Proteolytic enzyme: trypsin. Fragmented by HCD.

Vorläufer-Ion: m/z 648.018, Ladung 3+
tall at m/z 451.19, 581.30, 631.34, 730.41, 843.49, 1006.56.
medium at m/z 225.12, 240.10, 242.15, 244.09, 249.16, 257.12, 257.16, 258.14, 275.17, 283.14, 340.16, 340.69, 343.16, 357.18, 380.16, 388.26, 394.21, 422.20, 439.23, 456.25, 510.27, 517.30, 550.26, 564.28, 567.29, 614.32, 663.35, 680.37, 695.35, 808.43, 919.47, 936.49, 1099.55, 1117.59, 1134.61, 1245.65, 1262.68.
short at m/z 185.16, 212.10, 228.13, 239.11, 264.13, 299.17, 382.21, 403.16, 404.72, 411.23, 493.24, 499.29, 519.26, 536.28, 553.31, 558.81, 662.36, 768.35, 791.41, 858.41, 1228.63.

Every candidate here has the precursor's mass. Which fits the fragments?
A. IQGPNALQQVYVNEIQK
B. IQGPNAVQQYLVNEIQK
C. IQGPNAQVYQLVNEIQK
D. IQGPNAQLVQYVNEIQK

B - IQGPNAVQQYLVNEIQK.

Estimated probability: 99%
Fragment ions: 275.17 is y2 +QK, 388.26 is y3 +I, 517.30 is y4 +E, 631.34 is y5 +N, 730.41 is y6 +V, 843.49 is y7 +L, 1006.56 is y8 +Y, 1134.61 is y9 +Q, 1262.68 is y10 +Q, 242.15 is b2 +IQ, 299.17 is b3 +G, 510.27 is b5 +PN, 581.30 is b6 +A, 680.37 is b7 +V, 808.43 is b8 +Q, 936.49 is b9 +Q, 1099.55 is b10 +Y, 257.16 is y2-H2O, 258.14 is y2-NH3, 499.29 is y4-H2O, 614.32 is y5-NH3, 1117.59 is y9-NH3, 558.81 is y9-H2O++, 1245.65 is y10-NH3, 225.12 is b2-NH3, 493.24 is b5-NH3, 564.28 is b6-NH3, 662.36 is b7-H2O, 663.35 is b7-NH3, 791.41 is b8-NH3, 919.47 is b9-NH3, 553.31 is a6, 212.10 is internal PN, 228.13 is internal VQ, 244.09 is internal NE, 257.12 is internal QQ, 283.14 is internal QGP, 340.16 is internal GPNA, 343.16 is internal VNE, 357.18 is internal NEI, 382.21 is internal PNAV, 456.25 is internal LVNE, 519.26 is internal VQQY